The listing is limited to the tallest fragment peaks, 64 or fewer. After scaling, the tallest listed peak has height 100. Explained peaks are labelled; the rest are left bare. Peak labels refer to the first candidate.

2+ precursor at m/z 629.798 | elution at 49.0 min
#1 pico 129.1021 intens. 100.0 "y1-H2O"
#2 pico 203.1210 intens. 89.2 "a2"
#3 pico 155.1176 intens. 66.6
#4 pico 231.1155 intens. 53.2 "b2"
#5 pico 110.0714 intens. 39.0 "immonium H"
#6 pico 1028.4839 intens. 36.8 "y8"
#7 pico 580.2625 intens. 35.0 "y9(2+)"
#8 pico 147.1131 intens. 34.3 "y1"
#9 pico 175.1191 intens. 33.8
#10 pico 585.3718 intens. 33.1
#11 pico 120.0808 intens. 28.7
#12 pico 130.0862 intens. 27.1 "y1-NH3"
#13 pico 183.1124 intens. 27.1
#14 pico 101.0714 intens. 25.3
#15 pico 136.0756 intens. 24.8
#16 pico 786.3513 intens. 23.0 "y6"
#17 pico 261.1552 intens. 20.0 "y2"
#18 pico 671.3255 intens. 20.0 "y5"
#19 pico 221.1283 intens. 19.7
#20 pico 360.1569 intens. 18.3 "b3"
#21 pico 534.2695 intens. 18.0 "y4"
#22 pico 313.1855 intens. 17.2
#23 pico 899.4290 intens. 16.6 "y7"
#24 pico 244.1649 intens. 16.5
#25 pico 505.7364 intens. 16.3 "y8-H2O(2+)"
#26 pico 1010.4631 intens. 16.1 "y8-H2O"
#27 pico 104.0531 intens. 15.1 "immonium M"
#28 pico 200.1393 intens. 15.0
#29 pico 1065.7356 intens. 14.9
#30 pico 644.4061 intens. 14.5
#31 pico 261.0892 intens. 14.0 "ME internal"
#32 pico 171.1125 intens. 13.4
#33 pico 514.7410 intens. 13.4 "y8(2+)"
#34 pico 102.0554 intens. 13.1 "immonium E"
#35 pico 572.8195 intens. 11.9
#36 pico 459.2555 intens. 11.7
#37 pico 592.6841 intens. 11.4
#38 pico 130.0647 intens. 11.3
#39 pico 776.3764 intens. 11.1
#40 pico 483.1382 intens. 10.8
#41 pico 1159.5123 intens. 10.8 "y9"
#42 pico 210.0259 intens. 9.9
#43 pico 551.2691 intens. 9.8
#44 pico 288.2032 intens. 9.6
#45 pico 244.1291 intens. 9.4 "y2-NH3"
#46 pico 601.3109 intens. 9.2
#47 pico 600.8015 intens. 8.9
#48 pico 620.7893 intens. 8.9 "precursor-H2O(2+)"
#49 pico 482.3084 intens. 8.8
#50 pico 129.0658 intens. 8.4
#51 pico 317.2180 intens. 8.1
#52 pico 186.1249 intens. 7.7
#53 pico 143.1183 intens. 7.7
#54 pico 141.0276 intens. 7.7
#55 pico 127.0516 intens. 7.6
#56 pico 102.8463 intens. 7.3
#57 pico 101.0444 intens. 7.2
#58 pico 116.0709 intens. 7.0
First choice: VMELDHSWNK
Assignment confidence: high
Close rivals: -
Chemical formula: C55H83N15O17S | Matched intensity: 54% | Cleavages seen: 8 of 9 | Stretches of unproven order: S7-W8

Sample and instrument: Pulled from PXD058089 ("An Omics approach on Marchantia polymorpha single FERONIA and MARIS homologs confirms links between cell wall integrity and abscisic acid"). The biological material was derived from Marchantia polymorpha. Sample details: run type: fraction series; material: thallus with rhizoids; pooled conditions: Tak-1, Tak-2, Mpfer-1, Mpmri-1; extract: strong cation exchange fractionation; fraction: SCX fraction 8. Proteins were subjected to digestion with trypsin. Which instrument and fragmentation? Q Exactive Plus and HCD.